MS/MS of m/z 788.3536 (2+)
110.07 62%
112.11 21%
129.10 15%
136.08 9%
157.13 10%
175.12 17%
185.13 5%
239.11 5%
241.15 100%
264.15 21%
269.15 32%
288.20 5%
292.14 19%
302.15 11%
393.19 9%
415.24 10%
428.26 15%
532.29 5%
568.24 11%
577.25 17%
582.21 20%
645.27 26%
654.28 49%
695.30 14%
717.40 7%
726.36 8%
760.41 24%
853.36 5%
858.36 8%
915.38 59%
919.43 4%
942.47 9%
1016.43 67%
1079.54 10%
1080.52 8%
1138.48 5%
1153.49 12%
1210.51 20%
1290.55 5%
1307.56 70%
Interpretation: (+26.02)-ELPGHTGYLSC(+57.02)C(+57.02)R
Conf.: probable
Modified residues: an acetaldehyde adduct on the N-terminus, carbamidomethylation on C11 and carbamidomethylation on C12 | Calculated monoisotopic mass: 1574.6970 Da | Mass error: -2.7 ppm | Intensity explained: 75% | Cleavages seen: 9 of 12 | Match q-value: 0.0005 | Observed mass: 1574.693 Da | Order not fixed by the main ion series: E1-L2, S10-C12
Identified fragments:
* 110.07 = Imm-H
* 136.08 = Imm-Y
* 175.12 = y1
* 239.11 = int HT
* 241.15 = a2
* 269.15 = b2
* 292.14 = int PGH
* 393.19 = int PGHT
* 568.24 = y9-H2O++
* 577.25 = y9++
* 582.21 = y4
* 645.27 = y11-H2O++
* 654.28 = y11++
* 695.30 = y5
* 858.36 = y6
* 915.38 = y7
* 1016.43 = y8
* 1153.49 = y9
* 1210.51 = y10
* 1307.56 = y11

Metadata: The sample was prepared from Mus musculus. Conditions of this sample: material: whole brain lysate immunoprecipitate; treatment: anti-Gαo IP, GDP; dose: 100 µM nucleotide; extract: gel plug in-gel tryptic digest. Protein cleavage by trypsin. Source instrument: Q Exactive Plus.